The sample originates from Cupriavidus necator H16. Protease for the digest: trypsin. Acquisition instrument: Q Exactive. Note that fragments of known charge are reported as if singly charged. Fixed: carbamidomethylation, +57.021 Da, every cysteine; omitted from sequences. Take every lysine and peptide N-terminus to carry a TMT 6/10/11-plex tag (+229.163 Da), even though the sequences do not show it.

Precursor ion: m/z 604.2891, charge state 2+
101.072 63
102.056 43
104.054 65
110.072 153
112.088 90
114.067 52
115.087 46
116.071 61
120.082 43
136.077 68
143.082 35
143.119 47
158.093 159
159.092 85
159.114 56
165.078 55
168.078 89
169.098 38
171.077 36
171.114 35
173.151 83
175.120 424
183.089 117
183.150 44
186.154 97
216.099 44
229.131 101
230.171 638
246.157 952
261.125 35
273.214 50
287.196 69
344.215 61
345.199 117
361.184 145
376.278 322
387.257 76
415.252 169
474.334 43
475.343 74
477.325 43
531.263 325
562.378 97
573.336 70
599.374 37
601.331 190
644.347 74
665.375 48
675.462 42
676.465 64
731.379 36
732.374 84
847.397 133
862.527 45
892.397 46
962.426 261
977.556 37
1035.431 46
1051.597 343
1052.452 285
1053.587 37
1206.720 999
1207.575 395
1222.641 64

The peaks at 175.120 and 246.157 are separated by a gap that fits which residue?
With a residue mass of 71.037, alanine (A) matches the gap of 71.037.

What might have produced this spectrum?
GGAWMDDAR
Probability: 0.99
Runners-up: none in contention

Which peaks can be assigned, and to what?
{"104.05": "imm. M", "112.09": "imm. R-NH3", "158.09": "y1-NH3", "159.09": "imm. W", "175.12": "y1", "229.13": "y2-NH3", "230.17": "intact tag", "246.16": "y2", "287.20": "b1", "344.22": "b2", "361.18": "y3", "387.26": "a3", "415.25": "b3", "573.34": "a4", "601.33": "b4", "732.37": "b5", "847.40": "b6", "962.43": "b7", "1207.58": "precursor"}

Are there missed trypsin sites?
None were missed.

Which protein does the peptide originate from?
oligopeptidase A (dcp, Q0KBW6), residues 428 to 436.

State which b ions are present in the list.
b1, b2, b3, b4, b5, b6 and b7.

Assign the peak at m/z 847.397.
m/z 847.397 is assigned as b6, that is, the first 6 residues (GGAWMD), charge 1+.